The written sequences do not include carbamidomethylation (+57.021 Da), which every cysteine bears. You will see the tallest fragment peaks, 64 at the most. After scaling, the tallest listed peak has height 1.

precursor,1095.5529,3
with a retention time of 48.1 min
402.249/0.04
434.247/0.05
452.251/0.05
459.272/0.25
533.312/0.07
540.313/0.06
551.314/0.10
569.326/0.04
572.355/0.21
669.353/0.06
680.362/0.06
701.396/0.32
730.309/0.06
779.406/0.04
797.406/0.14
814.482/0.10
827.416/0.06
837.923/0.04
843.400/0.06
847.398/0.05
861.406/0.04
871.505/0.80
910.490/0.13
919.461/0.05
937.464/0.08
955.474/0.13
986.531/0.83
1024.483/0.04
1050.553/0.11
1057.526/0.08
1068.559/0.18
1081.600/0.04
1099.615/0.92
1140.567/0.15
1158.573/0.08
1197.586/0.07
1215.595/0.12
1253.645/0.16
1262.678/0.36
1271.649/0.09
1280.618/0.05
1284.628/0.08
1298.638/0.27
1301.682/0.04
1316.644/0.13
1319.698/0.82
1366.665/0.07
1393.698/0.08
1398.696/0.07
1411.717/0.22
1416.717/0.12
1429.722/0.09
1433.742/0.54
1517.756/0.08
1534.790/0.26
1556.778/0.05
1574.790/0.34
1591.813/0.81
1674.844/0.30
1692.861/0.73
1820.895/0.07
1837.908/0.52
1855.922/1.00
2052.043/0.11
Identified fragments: 402.249 is y3 +QVR | 459.272 is y4 +G | 572.355 is y5 +I | 701.396 is y6 +E | 814.482 is y7 +L | 871.505 is y8 +G | 986.531 is y9 +D | 1099.615 is y10 +L | 1262.678 is y11 +Y | 1319.698 is y12 +G | 1433.742 is y13 +N | 1534.790 is y14 +T | 1591.813 is y15 +G | 1692.861 is y16 +T | 1855.922 is y17 +Y | 569.326 is b6 | 827.416 is b8 +EE | 955.474 is b9 +Q | 1068.559 is b10 +I | 1215.595 is b11 +M(ox) | 1316.644 is b12 +T | 1429.722 is b13 +I | 1081.600 is y10-H2O | 1301.682 is y12-H2O | 1416.717 is y13-NH3 | 1517.756 is y14-NH3 | 1674.844 is y16-H2O | 837.923 is y16-H2O^2+ | 1837.908 is y17-H2O | 919.461 is y17-H2O^2+ | 2052.043 is y19-H2O | 452.251 is b5-H2O | 680.362 is b7-H2O | 937.464 is b9-H2O | 1050.553 is b10-H2O | 1197.586 is b11-H2O | 1298.638 is b12-H2O | 1411.717 is b13-H2O | 1574.790 is b14-H2O
Interpretation: SAPLTVEEQIM(ox)TIYTGTNGYLDGLEIGQVR (secure, 99%)
Modifications: oxidation on M11
Share of listed intensity explained: 85%
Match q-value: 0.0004
Protein match: ATP synthase subunit alpha, chloroplastic (atpA, P56757)
Protein positions: 426-455
Precursor neutral mass: 3283.637 Da
Stretches of unproven order: S1-V6, Q28-R30

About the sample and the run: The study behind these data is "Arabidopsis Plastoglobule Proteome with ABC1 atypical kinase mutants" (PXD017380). The sample under study is from Arabidopsis thaliana. The sample: strain: Col-0; time: 2.5 weeks growth; medium: soil, 16 hour photoperiod. The sample was digested using trypsin. The instrument used was Q Exactive.